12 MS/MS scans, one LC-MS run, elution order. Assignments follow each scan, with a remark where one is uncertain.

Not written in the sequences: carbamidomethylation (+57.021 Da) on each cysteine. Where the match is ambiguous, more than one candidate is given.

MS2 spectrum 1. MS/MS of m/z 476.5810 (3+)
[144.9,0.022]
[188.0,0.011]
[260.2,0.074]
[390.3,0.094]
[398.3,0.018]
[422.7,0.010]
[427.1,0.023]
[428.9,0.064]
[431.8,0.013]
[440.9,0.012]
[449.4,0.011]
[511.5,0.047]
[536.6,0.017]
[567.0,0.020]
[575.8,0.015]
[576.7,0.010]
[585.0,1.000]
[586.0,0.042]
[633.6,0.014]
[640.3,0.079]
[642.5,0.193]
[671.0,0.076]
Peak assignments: y9(2+) (585.0), y9(3+) (390.3), y10(2+) +D (642.5), y10(3+) (428.9), y11(2+) +G (671.0), b2 +SG (144.9), b3 +D (260.2)
Sequences that fit:
#1 SGDPEPVRKWKE (very likely)
Intensity explained: 82%
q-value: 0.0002
Protein match: Clathrin light chain (clc1, Q9USP6)
Residues: 103-114
Species: Schizosaccharomyces pombe

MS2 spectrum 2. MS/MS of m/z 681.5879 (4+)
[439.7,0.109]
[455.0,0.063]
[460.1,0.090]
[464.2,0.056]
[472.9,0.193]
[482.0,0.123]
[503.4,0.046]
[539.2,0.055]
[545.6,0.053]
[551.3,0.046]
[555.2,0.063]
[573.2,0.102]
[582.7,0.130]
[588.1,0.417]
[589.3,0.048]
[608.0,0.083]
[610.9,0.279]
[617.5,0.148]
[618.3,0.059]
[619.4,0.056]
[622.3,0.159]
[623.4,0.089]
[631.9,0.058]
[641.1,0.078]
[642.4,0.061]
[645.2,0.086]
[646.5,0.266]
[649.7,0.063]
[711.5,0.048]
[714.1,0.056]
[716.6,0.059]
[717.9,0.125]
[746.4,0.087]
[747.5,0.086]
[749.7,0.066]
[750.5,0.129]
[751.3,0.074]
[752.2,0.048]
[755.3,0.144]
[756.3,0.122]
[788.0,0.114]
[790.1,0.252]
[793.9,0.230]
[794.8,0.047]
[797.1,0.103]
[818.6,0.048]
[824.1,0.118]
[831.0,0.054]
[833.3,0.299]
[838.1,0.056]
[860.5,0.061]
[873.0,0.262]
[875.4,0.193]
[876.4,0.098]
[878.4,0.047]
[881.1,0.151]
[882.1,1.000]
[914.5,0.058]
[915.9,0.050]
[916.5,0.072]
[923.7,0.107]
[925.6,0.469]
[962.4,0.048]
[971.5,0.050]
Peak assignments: y4 (464.2), y6 +GT (622.3), y7 +K (750.5), y8 +K (878.4), y12(2+) (646.5), y16(2+) (833.3), y17(3+) +P (588.1), y21(3+) (717.9), b4 (460.1), b5 +I (573.2), b8 +SSK (875.4), b9 +S (962.4), b9(2+) (482.0), b18(2+) (923.7), y8-18 (860.5), y7 M+1 (751.3), b8 M+1 (876.4)
Sequences that fit:
#1 [Acetyl]-SSKDISSKSPSGNDALNDKKGTKTSE (near certain)
Intensity explained: 30%
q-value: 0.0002
Protein match: 26S proteasome regulatory subunit rpn1 (rpn1, P87048)
Residues: 2-27
Species: Schizosaccharomyces pombe

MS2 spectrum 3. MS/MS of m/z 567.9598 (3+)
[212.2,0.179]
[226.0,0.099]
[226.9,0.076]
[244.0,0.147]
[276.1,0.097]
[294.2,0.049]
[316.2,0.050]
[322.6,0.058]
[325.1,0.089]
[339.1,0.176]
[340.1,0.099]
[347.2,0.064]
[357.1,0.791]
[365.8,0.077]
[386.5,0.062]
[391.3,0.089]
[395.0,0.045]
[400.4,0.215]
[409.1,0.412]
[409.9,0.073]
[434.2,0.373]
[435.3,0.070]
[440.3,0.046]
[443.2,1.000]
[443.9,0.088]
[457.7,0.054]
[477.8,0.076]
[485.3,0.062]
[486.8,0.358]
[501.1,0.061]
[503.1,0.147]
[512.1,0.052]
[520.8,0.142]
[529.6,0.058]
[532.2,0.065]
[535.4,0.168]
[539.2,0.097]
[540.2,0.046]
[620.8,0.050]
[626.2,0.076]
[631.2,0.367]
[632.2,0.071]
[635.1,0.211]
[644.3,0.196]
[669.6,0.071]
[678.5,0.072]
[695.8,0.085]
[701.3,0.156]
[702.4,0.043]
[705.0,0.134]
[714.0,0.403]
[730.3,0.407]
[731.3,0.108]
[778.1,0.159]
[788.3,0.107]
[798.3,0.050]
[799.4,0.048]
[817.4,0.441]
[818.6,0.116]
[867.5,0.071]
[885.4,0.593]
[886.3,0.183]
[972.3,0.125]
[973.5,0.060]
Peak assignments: y2 +KE (276.1), y3 +A (347.2), y4 +S (434.2), y6 +PI (644.3), y6(2+) (322.6), y7 +G (701.3), y8 +S (788.3), y9 +P (885.4), y9(2+) (443.2), y10 +S (972.3), y10(2+) (486.8), b5 (503.1), b6 +Q (631.2), b6(2+) (316.2), b7 +V (730.3), b7(2+) (365.8), b8 +S (817.4), b8(2+) (409.1), b9(2+) +P (457.7), b10(2+) +S (501.1), b11(2+) +G (529.6), b13(2+) +PI (635.1), b14(2+) +S (678.5), b15(2+) +A (714.0), b16(2+) +K (778.1), b5-18 (485.3), b8-18(2+) (400.4), b11-18(2+) (520.8), b15-18(2+) (705.0), y4 M+1 (435.3), b6 M+1 (632.2), y7 M+1 (702.4), b7 M+1 (731.3), b8 M+1 (818.6), y9 M+1 (886.3), y10 M+1 (973.5)
Sequences that fit:
#1 KADSTQVSPSGPISAKE (near certain)
Intensity explained: 70%
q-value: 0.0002
Protein match: Threonine synthase (thrc, Q42598)
Residues: 312-328
Species: Schizosaccharomyces pombe

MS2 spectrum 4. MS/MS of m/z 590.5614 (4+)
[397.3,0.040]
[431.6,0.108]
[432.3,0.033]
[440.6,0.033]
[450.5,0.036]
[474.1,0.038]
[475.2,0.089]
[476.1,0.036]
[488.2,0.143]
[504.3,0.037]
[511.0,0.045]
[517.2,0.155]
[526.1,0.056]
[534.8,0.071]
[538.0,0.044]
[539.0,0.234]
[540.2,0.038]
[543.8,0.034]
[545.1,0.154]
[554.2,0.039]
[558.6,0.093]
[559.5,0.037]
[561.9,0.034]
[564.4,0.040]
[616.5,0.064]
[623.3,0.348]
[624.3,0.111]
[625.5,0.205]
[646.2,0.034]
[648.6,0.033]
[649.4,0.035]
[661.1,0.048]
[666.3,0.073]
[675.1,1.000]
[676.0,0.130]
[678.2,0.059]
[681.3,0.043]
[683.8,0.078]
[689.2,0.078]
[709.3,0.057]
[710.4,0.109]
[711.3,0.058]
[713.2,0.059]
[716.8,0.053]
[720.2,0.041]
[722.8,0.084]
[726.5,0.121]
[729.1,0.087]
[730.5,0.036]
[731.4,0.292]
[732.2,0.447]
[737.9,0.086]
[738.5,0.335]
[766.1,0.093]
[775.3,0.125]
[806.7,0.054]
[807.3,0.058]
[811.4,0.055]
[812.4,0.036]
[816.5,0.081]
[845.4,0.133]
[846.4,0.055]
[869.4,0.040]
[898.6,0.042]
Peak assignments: y5 (623.3), y6 +S (710.4), y7 +T (811.4), y8 +S (898.6), b14(2+) (625.5), b15(2+) +V (675.1), b16(2+) +L (731.4), b16(3+) (488.2), b17(2+) +S (775.3), b17(3+) (517.2), b23(3+) (738.5), b17-18(2+) (766.1), b18-18(2+) (816.5), y5 M+1 (624.3), y6 M+1 (711.3), y7 M+1 (812.4)
Sequences that fit:
#1 AVKAATNGGAHGTLVLSTSPKSYE (very likely)
Intensity explained: 48%
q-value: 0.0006
Protein match: Alcohol dehydrogenase (adh1, P00332)
Residues: 233-256
Species: Schizosaccharomyces pombe

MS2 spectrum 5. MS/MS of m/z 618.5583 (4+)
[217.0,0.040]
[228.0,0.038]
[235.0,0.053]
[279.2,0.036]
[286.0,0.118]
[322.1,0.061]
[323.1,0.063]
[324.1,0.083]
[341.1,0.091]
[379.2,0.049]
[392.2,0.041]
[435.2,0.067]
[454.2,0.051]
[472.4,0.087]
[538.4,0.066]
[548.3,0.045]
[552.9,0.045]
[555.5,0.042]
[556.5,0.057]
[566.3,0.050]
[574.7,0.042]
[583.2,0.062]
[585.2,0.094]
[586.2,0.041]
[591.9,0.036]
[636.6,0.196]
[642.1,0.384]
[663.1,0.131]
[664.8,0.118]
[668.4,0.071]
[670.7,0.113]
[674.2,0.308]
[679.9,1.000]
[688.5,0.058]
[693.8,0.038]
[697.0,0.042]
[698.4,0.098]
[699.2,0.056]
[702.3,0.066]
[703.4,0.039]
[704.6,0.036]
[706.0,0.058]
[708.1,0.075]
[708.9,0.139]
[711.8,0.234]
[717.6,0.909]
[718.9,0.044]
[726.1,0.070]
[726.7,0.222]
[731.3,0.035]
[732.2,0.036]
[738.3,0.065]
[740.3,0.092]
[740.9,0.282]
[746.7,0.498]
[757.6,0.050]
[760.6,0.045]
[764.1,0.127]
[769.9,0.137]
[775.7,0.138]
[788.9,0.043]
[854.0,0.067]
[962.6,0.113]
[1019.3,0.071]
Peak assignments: y2 +SE (235.0), y3 +S (322.1), y4 +L (435.2), y5 +I (548.3), b5 (585.2), b12(2+) (663.1), b18(2+) (962.6), b18(3+) (642.1), b19(3+) +I (679.9), b20(3+) +L (717.6), b21(3+) +S (746.7), b6 or b13(2+) (698.4), y15(2+) or b22(3+) (775.7), b5 M+1 (586.2)
Sequences that fit:
#1 AQRNDLHSSLSDAKNTNAILSSE (near certain)
Intensity explained: 47%
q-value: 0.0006
Protein match: Sporulation-specific protein 15 (spo15, Q10411)
Residues: 731-753
Species: Schizosaccharomyces pombe

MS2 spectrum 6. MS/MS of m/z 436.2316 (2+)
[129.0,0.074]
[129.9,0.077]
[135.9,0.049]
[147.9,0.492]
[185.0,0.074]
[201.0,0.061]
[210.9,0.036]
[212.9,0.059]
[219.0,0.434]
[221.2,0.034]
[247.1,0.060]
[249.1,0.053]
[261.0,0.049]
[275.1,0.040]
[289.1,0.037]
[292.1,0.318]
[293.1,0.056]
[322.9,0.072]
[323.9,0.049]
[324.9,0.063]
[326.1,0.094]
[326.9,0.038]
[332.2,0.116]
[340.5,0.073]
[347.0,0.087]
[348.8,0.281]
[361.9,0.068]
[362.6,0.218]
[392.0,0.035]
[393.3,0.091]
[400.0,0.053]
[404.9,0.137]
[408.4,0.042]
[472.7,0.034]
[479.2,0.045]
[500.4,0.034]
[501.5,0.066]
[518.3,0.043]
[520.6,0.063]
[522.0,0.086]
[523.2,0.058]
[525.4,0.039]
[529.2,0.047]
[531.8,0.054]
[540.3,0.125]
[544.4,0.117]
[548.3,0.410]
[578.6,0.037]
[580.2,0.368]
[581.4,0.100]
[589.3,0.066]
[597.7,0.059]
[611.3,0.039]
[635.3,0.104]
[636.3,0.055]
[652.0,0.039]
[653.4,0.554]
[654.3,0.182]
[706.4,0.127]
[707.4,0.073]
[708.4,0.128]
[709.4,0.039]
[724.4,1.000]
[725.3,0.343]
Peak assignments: y1 +E (147.9), y2 +A (219.0), y3 +L (332.2), y4 +F (479.2), y5 +T (580.2), y6 +K (708.4), b2 +YK (292.1), b3 +T (393.3), b4 +F (540.3), b5 +L (653.4), b6 +A (724.4), y2-18 (201.0), b2-17 (275.1), b5-18 (635.3), b6-18 (706.4), y5 M+1 (581.4), b5 M+1 (654.3), y6 M+1 (709.4), b6 M+1 (725.3)
Sequences that fit:
#1 YKTFLAE (near certain)
Intensity explained: 58%
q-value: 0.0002
Protein match: Threonine--tRNA ligase, cytoplasmic (ths1, P87144)
Residues: 279-285
Species: Schizosaccharomyces pombe

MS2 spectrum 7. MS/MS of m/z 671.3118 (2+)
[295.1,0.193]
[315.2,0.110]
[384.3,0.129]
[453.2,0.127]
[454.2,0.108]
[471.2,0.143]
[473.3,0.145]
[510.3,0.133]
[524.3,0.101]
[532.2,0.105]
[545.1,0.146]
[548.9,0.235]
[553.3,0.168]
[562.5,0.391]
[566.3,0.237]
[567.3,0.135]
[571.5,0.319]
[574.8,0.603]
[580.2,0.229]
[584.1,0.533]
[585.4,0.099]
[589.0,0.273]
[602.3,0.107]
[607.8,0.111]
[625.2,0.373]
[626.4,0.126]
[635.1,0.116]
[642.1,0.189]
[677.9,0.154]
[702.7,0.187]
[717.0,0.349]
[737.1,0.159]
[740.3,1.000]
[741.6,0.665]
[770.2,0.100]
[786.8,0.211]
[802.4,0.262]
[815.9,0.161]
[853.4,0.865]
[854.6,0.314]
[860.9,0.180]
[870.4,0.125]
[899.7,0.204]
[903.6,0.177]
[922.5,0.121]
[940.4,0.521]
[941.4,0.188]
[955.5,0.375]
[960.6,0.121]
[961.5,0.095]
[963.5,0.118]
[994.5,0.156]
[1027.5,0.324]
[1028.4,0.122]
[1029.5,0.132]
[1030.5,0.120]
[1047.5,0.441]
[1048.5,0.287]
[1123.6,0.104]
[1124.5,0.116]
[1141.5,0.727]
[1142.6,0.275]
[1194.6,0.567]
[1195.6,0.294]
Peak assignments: y2 +FE (295.1), y4 +KS (510.3), y5 +D (625.2), y6 +D (740.3), y7 +L (853.4), y8 +S (940.4), y9 +S (1027.5), y10 +N (1141.5), y10(2+) (571.5), b3 +SIN (315.2), b6 +SSL (602.3), b9 +DDK (960.6), b10 +S (1047.5), b11 +F (1194.6), y8-18 (922.5), y10-17 (1124.5), b4-18 (384.3), b5-18 (471.2), b6-17 (585.4), b10-18 (1029.5), y5 M+1 (626.4), y7 M+1 (854.6), y8 M+1 (941.4), b9 M+1 (961.5), y9 M+1 (1028.4), b10 M+1 (1048.5), y10 M+1 (1142.6), b11 M+1 (1195.6)
Sequences that fit:
#1 SINSSLDDKSFE (near certain)
Intensity explained: 51%
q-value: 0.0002
Protein match: Sporulation-specific protein 15 (spo15, Q10411)
Residues: 1464-1475
Species: Schizosaccharomyces pombe

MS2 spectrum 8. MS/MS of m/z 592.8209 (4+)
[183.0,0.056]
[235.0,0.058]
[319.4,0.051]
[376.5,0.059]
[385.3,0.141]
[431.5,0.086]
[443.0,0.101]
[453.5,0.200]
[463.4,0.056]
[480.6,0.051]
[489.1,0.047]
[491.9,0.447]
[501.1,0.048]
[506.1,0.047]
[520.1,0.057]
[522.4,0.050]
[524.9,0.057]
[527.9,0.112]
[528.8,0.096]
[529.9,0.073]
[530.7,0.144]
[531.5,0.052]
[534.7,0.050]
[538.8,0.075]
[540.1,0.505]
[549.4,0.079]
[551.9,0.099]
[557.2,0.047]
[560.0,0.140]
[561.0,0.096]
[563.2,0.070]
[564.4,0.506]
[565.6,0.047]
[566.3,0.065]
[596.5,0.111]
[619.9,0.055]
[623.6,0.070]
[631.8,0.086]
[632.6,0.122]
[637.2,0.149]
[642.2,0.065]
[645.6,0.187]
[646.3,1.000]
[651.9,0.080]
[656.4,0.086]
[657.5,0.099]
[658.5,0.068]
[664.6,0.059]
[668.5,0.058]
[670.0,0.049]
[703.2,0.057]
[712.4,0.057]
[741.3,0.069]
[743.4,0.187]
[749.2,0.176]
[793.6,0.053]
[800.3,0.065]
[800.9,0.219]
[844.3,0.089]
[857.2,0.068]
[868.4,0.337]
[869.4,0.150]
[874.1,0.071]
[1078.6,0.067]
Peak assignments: y2 +SE (235.0), y7 (868.4), y9 +PI (1078.6), y9(2+) (540.1), y13(2+) (743.4), b5 (656.4), b7(2+) +LD (443.0), b9(2+) +AV (527.9), b11(2+) +VH (646.3), b6(2+) or b10(3+) (385.3), y7 M+1 (869.4)
Sequences that fit:
#1 DQRQKLDAVVHPITQKLYSE (near certain)
Intensity explained: 35%
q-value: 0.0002
Protein match: Endoplasmic reticulum chaperone BiP (bip1, P36604)
Residues: 624-643
Species: Schizosaccharomyces pombe

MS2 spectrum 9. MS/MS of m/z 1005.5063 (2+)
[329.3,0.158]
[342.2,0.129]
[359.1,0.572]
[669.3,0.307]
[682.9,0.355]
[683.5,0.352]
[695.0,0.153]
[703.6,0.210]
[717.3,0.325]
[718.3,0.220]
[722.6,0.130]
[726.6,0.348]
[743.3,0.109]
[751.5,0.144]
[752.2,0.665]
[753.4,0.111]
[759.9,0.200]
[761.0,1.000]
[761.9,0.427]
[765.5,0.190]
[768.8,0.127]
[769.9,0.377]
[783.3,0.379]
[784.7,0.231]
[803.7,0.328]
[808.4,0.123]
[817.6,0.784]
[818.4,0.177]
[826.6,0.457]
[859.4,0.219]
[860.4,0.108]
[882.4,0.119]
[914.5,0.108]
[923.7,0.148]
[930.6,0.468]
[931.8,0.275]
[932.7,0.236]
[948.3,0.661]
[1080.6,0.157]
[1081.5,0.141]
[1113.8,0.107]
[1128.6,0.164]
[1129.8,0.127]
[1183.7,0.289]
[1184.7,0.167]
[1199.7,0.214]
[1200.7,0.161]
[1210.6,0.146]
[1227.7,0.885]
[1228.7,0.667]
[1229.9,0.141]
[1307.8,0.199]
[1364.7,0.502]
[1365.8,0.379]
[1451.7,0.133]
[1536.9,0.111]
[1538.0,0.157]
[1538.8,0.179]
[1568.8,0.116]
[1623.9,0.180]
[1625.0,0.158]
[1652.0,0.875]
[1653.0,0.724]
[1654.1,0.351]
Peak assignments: y3 +PNE (359.1), y7 (783.3), y8 +V (882.4), y10 +PT (1080.6), y12 +RA (1307.8), y14 +NF (1568.8), y18(2+) (948.3), b4 (329.3), b8 (859.4), b9 +A (930.6), b11 +PT (1128.6), b12 +V (1227.7), b13 +H (1364.7), b13(2+) (682.9), b14 +S (1451.7), b14(2+) (726.6), b15 +S (1538.8), b15(2+) (769.9), b16 +L (1652.0), b16(2+) (826.6), y3-17 (342.2), y7-18 (765.5), b12-17 (1210.6), a12 (1199.7), a16 (1623.9), b8 M+1 (860.4), b9 M+1 (931.8), b11 M+1 (1129.8), b12 M+1 (1228.7), b13 M+1 (1365.8), b16 M+1 (1653.0)
Sequences that fit:
#1 DGGVINFRAPTVHSSLPNE (near certain)
Intensity explained: 55%
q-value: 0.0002
Protein match: Nascent polypeptide-associated complex subunit beta (btf3, Q92371)
Residues: 65-83
Species: Schizosaccharomyces pombe

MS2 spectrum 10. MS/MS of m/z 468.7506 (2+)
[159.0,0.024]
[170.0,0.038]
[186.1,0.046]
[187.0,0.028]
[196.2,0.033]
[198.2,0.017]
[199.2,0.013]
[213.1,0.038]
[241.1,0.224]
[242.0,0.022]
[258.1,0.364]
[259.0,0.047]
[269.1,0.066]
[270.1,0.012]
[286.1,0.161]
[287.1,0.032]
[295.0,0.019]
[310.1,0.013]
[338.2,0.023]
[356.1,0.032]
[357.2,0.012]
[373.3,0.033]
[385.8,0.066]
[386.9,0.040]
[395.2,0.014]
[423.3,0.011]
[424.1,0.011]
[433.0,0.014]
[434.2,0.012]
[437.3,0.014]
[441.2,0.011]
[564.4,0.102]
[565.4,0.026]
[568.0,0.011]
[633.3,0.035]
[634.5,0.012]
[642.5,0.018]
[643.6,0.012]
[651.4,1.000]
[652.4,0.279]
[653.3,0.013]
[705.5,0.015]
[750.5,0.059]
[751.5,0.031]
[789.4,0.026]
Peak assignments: y4 (564.4), y5 +S (651.4), y6 +V (750.5), b2 +WV (286.1), b3 +S (373.3), b6 +LRF (789.4), y5-18 (633.3), a2 (258.1), y4 M+1 (565.4), y5 M+1 (652.4), y6 M+1 (751.5)
Sequences that fit:
#1 WVSLRFE (near certain)
Intensity explained: 68%
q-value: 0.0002
Protein match: Serine--tRNA ligase, cytoplasmic (SPAC29A4.15, O14018)
Residues: 42-48
Species: Schizosaccharomyces pombe

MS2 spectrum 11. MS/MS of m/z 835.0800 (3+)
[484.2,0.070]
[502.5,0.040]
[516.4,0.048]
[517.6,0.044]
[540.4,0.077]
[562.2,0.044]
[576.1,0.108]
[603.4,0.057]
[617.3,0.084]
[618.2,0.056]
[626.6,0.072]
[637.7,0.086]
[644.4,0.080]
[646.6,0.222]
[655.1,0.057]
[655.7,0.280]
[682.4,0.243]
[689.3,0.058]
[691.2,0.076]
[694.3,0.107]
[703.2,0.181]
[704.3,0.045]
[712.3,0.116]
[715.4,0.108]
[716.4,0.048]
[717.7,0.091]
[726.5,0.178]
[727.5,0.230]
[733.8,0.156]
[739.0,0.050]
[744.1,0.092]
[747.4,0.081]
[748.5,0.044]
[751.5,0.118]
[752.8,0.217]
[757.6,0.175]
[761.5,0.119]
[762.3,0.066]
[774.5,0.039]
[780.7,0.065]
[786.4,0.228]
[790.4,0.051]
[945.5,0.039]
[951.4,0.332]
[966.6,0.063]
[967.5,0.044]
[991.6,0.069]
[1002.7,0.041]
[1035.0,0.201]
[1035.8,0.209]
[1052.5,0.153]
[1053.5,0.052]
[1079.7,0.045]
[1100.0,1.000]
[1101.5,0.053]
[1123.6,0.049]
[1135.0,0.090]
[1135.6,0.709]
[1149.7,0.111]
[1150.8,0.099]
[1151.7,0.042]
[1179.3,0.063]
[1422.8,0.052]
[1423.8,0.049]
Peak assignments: y6 (603.4), y10 (1052.5), y11 +A (1123.6), y11(2+) (562.2), b7 (966.6), b8 +L (1079.7), b8(2+) (540.4), b9(2+) +A (576.1), b12(2+) +TEA (726.5), b16(2+) (951.4), b18(2+) +PA (1035.0), b19(2+) +E (1100.0), b20(2+) +A (1135.0), b21(3+) +S (786.4), b12-18(2+) (717.7), b7 M+1 (967.5), y10 M+1 (1053.5)
Sequences that fit:
#1 RYLWYLALATEAPNHTPAEASE (near certain)
Intensity explained: 35%
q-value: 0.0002
Protein match: Threonine synthase (thrc, Q42598)
Residues: 344-365
Species: Schizosaccharomyces pombe

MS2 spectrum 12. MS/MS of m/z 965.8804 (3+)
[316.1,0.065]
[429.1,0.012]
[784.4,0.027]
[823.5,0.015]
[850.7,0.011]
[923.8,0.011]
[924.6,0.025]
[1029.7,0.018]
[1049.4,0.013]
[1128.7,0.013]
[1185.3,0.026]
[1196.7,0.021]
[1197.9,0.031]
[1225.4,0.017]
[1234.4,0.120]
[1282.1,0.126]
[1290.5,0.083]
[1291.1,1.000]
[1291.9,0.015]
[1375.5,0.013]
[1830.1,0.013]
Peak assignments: y3 +PAE (316.1), y4 +I (429.1), y11 (1196.7), b23(2+) (1234.4), b24(2+) +I (1291.1), b24-18(2+) or b24-17(2+) (1282.1)
Sequences that fit:
#1 YKTVSATPAVQLAQIQFPLPTLVIPAE (toss-up)

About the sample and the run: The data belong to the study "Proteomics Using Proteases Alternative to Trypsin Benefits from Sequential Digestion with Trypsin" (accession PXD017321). Biological source: Schizosaccharomyces pombe OY26. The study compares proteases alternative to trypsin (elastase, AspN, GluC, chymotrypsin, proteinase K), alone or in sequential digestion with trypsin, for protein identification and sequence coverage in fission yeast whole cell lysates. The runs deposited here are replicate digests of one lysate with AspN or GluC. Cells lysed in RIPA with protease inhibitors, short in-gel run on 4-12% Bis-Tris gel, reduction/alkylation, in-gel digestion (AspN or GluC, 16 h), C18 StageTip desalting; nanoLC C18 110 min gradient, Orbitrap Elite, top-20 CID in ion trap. Experimental condition: strain: oy26; material: whole cell lysate; extract: in-gel digest with GluC. Peptides were produced with Glu-C as the protease. The fragmentation method was CID, and the measurements were made on LTQ Orbitrap Elite. Low-resolution MS/MS; allow 0.5 m/z on fragment masses.